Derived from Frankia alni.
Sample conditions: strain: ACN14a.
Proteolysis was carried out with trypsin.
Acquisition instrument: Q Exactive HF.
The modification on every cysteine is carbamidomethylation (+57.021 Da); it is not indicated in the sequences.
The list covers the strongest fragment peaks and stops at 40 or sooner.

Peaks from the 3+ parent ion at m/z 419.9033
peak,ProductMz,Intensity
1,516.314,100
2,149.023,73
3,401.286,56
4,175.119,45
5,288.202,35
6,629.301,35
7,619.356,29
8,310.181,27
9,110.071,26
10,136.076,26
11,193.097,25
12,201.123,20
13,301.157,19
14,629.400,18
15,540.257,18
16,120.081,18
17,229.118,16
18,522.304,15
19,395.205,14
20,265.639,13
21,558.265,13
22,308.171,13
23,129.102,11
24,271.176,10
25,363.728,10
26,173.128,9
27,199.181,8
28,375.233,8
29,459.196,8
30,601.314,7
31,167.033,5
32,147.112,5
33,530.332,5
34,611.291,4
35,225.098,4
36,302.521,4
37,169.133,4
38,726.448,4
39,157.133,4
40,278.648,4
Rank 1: AVHSYALDLLR
ID confidence: almost certain, 99%
Modified residues: none; Theoretical neutral mass: 1256.6877 Da
Ion assignments: immonium H (110.07), immonium Y (136.08), y1 (175.12), int. LD-CO (201.12), int. HS (225.10), int. LD (229.12), y2-NH3 (271.18), y2 (288.20), b3 (308.17), b4 (395.21), y3 (401.29), int. HSYA (459.20), y4 (516.31), b5-H2O (540.26), b5 (558.27), b6-H2O (611.29), b6 (629.30), y5 (629.40)